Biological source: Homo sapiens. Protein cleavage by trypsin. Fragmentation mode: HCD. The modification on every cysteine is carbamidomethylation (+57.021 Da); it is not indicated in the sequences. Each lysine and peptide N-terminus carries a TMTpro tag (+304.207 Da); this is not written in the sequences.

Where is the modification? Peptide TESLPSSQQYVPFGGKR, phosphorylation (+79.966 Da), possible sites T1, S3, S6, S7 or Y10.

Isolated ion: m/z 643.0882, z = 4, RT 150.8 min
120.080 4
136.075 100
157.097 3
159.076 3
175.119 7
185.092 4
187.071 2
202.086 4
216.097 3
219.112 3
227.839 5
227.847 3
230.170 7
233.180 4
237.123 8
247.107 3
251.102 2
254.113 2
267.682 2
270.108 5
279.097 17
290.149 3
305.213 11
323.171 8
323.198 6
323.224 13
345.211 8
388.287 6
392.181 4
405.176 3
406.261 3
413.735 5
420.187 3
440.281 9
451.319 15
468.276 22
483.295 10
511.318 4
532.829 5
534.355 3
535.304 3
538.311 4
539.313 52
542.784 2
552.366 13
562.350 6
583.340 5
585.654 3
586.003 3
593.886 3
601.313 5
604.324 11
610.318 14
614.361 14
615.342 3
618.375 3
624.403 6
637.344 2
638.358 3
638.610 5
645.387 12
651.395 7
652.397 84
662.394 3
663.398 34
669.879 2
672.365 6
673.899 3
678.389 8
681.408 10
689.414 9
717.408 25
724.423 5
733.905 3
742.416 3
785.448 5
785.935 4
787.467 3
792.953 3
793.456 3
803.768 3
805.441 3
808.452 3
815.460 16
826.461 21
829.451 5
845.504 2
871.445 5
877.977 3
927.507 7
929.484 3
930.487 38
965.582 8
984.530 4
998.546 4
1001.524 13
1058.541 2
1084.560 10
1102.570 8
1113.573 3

b_1 at 406.261 and b_2 at 535.304 will fit S3 but will not fit T1. y_13³⁺ at 585.654, y_12²⁺ at 829.451 and y_13²⁺ at 877.977 can be matched with the modification on S3, but not with it on S6. Judged by y_11²⁺ at 785.935, y_12²⁺ at 829.451 and y_13²⁺ at 877.977, the fit is to S3 and not to S7. The modification is located at S3, i.e. TES[Phospho]LPSSQQYVPFGGKR.

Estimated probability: 98%
Peak identities: 120.080 immonium F, 136.075 immonium Y, 175.119 y_1, 305.213 intact tag, 406.261 b_1, 420.187 int(QQY), 483.295 y_6²⁺, 532.829 y_7²⁺, 535.304 b_2, 585.654 y_13³⁺, 604.324 b_3-H3PO4, 614.361 y_8²⁺, 669.879 y_9-NH3²⁺, 678.389 y_9²⁺, 717.408 b_4-H3PO4, 733.905 y_10-NH3²⁺, 742.416 y_10²⁺, 785.935 y_11²⁺, 829.451 y_12²⁺, 877.977 y_13²⁺, 965.582 y_6